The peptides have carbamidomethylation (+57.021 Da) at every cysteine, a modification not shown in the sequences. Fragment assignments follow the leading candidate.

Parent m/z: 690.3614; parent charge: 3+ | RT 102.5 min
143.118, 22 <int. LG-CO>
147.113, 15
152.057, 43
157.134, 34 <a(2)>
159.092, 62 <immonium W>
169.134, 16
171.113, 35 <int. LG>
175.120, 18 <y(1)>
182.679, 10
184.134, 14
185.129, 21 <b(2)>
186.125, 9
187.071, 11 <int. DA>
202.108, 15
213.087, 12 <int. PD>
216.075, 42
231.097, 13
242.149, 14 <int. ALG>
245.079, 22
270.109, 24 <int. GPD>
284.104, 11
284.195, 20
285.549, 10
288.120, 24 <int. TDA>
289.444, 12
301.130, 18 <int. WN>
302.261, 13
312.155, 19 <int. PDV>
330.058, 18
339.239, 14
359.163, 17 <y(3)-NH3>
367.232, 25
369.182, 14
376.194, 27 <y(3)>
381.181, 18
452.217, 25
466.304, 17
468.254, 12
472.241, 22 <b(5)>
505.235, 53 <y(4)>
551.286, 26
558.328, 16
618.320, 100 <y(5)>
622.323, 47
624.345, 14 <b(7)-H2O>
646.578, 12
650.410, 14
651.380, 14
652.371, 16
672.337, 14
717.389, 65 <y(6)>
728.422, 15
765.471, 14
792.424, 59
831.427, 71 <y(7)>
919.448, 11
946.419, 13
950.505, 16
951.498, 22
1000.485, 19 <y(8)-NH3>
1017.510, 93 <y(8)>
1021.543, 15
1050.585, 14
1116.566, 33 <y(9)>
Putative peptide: ALTDALGPDVVWNVLENSR
Confidence: high, 99%
Modifications: none
Formula: C91H145N25O30
Monoisotopic mass: 2068.0589 Da
Precursor mass error: +1.7 ppm
Explained intensity: 53%
Backbone bonds with an ion: 10 of 18
Species: Ectocarpus siliculosus
Precursor neutral mass: 2068.062 Da

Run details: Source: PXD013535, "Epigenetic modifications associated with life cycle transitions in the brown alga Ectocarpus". Species: Ectocarpus siliculosus. Sample details: strain: Ec32; material: histones from isolated nuclei; extract: acid-extracted histones, SDS-PAGE gel band, protease digest. Protease for the digest: trypsin. MS instrument: Q Exactive HF-X | fragmentation: HCD.